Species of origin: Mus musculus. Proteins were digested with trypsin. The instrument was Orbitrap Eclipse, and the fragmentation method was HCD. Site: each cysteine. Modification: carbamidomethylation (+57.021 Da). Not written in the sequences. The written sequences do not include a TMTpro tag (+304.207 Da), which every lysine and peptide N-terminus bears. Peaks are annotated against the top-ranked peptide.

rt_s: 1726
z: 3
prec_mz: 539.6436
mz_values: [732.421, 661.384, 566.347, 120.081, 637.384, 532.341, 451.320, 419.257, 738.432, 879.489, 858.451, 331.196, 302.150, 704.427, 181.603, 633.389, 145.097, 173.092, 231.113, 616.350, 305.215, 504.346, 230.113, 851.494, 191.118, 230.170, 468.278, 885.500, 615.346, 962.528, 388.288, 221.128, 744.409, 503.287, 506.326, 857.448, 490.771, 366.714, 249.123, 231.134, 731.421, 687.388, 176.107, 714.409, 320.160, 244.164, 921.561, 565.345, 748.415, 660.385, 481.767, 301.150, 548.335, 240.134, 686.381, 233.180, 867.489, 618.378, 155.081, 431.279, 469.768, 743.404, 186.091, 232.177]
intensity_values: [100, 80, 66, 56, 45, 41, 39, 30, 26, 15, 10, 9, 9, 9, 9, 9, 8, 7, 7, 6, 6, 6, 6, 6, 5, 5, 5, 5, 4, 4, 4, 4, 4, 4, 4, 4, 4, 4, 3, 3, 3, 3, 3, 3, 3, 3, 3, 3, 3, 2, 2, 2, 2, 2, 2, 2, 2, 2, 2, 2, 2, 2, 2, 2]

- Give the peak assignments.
  451.320: y1 | 566.347: y2 | 637.384: y3 | 738.432: y4 | 885.500: y5 | 419.257: b1 | 532.341: b2 | 661.384: b3 | 732.421: b4 | 879.489: b5 | 548.335: y2-H2O | 867.489: y5-H2O | 469.768: y6-H2O++ | 714.409: b4-H2O | 962.528: b6-H2O | 504.346: a2 | 633.389: a3 | 704.427: a4 | 851.494: a5 | 145.097: int. TA-CO | 155.081: int. TA-H2O | 173.092: int. TA | 221.128: int. FT-CO | 231.113: int. FT-H2O | 249.123: int. FT | 302.150: int. AFT-H2O | 320.160: int. AFT | 120.081: F immonium | 305.215: whole tag

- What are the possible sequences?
  NLEAFTADK
Certainty: 99%

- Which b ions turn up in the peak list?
  b1, b2, b3, b4 and b5.

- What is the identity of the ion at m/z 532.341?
  m/z 532.341 is due to b2, that is, the first 2 residues (NL), charge 1+.